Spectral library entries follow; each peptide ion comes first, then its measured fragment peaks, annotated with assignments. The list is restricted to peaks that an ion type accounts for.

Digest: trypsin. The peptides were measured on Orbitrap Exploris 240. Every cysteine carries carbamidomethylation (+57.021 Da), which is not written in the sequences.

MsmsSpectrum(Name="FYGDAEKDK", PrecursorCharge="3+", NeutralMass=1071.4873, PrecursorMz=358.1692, peakList=[(120.081,100,"imm. F"),(136.076,76,"imm. Y"),(762.363,21,"y7"),(129.102,19,"y1-18"),(590.315,14,"y5"),(283.144,9,"a2"),(705.341,9,"y6"),(262.139,8,"y2"),(381.684,7,"y7(2+)"),(519.276,7,"y4"),(390.235,7,"y3"),(130.086,6,"y1-17"),(295.661,5,"y5(2+)"),(147.113,5,"y1"),(501.266,5,"y4-18"),(173.056,4,"internal-GD"),(463.217,4,"y8(2+)"),(444.208,4,"internal-DAEK"),(336.119,4,"internal-YGD"),(221.093,4,"internal-YG"),(244.092,3,"internal-GDA"),(353.174,3,"y6(2+)"),(145.061,3,"internal-GD-28"),(744.353,3,"y7-18"),(201.087,3,"internal-AE"),(372.225,3,"y3-18"),(193.097,3,"internal-YG-28"),(373.136,2,"internal-GDAE"),(159.077,2,"internal-DA-28"),(244.130,2,"y2-18"),(373.172,2,"y7-17(2+)"),(173.092,1,"internal-AE-28"),(316.115,1,"internal-DAE"),(187.071,1,"internal-DA")])
Reliability: 99%